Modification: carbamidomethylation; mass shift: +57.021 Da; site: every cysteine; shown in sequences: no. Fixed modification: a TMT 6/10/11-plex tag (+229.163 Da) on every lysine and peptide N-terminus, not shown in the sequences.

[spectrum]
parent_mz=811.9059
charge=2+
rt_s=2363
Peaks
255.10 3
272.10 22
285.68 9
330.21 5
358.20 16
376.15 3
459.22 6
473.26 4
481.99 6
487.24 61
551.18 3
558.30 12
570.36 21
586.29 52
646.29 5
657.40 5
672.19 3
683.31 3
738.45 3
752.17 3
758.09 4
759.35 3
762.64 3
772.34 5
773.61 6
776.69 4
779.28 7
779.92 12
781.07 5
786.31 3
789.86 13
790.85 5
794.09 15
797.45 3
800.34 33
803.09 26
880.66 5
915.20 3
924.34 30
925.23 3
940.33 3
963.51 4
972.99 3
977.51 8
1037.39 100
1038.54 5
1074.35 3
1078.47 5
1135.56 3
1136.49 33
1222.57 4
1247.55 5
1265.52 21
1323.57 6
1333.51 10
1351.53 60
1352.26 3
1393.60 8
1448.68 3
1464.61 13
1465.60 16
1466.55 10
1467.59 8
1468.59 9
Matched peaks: 272.10 y2 | 646.29 y6 | 940.33 y8 | 1037.39 y9 | 1136.49 y10 | 1265.52 y11 | 358.20 b1 | 487.24 b2 | 586.29 b3 | 683.31 b4 | 977.51 b6 | 1078.47 b7 | 1135.56 b8 | 1222.57 b9 | 1351.53 b10 | 1448.68 b11 | 255.10 y2-NH3 | 1247.55 y11-H2O | 797.45 b5-NH3 | 1333.51 b10-H2O | 330.21 a1 | 459.22 a2 | 558.30 a3 | 786.31 a5 | 1323.57 a10 | 803.09 precursor-H2O^2 | 1038.54 y9 iso1
Best hit: QEVPMYTGSEPR
Assignment confidence: 99%
Could also be: nothing close
Molecular formula: C67[13C]4H112N17[15N]O23S; Monoisotopic mass: 1621.7973 Da; Bonds covered: 10 of 11; Protein: Constitutive coactivator of peroxisome proliferator-activated receptor gamma (FAM120B, Q96EK7); Taxon: Homo sapiens; Observed mass: 1621.797 Da

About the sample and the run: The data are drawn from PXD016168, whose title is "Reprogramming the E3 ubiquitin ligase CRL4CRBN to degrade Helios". Sample organism: Homo sapiens. Recorded for this sample: run type: fraction series; strain: Jurkat; material: cells; health: T-cell acute lymphoblastic leukemia cell line; time: 4 hours; tmt channels: vehicle (DMSO) x3, ALV1 1 µM, ALV2 1 µM; fraction: 1. The protease here was trypsin. Note that the data were acquired on Orbitrap Fusion Lumos with CID fragmentation. Fragments were measured at unit resolution, so match them within 0.5 m/z.